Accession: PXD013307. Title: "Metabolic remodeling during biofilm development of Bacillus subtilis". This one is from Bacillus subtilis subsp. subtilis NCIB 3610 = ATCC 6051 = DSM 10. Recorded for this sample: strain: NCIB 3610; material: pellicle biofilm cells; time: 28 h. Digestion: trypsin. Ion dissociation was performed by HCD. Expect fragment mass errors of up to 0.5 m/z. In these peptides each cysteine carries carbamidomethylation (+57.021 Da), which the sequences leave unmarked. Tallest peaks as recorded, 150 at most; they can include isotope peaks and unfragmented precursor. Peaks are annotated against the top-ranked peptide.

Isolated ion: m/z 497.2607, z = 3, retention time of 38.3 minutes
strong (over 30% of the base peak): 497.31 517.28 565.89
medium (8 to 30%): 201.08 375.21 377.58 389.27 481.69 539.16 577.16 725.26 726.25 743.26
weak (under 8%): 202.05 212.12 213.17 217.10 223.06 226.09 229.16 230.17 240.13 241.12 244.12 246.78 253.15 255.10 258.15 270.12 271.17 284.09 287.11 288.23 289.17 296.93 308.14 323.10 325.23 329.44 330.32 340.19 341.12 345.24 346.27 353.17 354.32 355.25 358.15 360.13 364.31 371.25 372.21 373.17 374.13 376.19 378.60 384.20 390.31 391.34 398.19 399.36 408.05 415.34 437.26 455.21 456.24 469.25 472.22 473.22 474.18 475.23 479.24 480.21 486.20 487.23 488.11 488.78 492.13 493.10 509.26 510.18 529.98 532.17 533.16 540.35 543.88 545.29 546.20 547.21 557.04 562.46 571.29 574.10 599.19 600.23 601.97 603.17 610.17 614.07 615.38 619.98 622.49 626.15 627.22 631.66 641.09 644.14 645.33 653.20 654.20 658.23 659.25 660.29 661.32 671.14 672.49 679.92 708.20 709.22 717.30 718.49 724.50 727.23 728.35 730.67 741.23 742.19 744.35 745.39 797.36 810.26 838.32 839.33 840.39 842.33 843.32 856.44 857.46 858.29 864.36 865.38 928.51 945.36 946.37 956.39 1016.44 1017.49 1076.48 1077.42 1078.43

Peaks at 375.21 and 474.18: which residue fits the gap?
Difference 98.97, in line with valine (V) (residue mass 99.07).

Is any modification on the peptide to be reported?
No, there is none to report.

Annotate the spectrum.
| m/z | ion |
|---|---|
| 288.23 | y2+ |
| 375.21 | y3+ |
| 474.18 | y4+ |
| 545.29 | y5+ |
| 717.30 | y7+ |
| 1076.48 | y10+ |
| 539.16 | y10++ |
| 229.16 | b2+ |
| 945.36 | b9+ |
| 201.08 | a2+ |
| 481.69 | y9-NH3++ or y9-H2O++ |
| 376.19 | y3+ isotope |
| 475.23 | y4+ isotope |
| 546.20 | y5+ isotope |
| 946.37 | b9+ isotope |

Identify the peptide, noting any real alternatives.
{"DLGKPDFGDAVSIR": 0.99}

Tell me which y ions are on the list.
y2, y3, y4, y5, y7 and y10.

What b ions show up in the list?
b2 and b9.

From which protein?
Putative hydro-lyase YcsI (ycsI, P42966), residues 197 to 210.

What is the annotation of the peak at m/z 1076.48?
Peak at m/z 1076.48, assigned y10+: the last 10 residues (PDFGDAVSIR), charge 1+.